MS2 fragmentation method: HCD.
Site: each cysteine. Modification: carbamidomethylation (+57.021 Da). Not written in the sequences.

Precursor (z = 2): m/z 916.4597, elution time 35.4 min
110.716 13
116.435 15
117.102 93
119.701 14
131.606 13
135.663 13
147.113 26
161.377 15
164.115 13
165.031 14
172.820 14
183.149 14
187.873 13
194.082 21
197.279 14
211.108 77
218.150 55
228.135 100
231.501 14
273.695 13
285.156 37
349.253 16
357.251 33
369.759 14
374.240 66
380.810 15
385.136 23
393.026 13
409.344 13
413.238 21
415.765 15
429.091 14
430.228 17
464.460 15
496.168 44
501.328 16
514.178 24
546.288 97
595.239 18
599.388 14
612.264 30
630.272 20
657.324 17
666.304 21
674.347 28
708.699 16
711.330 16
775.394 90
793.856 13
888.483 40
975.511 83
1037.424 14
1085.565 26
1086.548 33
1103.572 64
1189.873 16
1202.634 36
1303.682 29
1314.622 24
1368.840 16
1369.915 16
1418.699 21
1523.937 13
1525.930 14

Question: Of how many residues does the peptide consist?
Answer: It has 18 residues.

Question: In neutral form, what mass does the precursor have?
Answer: With 1.00728 as the proton mass, (m/z − 1.00728) × 2 = 1830.905 Da.

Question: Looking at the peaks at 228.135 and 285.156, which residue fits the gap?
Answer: The gap amounts to 57.021; the matching residue is glycine (G) at residue mass 57.021.

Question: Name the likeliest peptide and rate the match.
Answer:
1) VQGEDTVQSLTQGDGVAK [0.99]

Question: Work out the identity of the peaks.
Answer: 147.11 -> y1+, 211.11 -> b2-NH3+, 218.15 -> y2+, 228.14 -> b2+, 285.16 -> b3+, 374.24 -> y4+, 430.23 -> int QSLT, 546.29 -> y6+, 612.26 -> b6-H2O+, 630.27 -> b6+, 657.32 -> y7-NH3+, 674.35 -> y7+, 711.33 -> b7-H2O+, 775.39 -> y8+, 888.48 -> y9+, 975.51 -> y10+, 1085.57 -> y11-H2O+, 1086.55 -> y11-NH3+, 1103.57 -> y11+, 1202.63 -> y12+, 1303.68 -> y13+, 1418.70 -> y14+

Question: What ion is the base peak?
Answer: m/z 228.135 is labelled b2+, which refers to the first 2 residues (VQ), charge 1+.

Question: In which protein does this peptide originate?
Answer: Complement C3 (C3, P01024), residues 391 to 408.

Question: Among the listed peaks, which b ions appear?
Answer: b2, b3 and b6.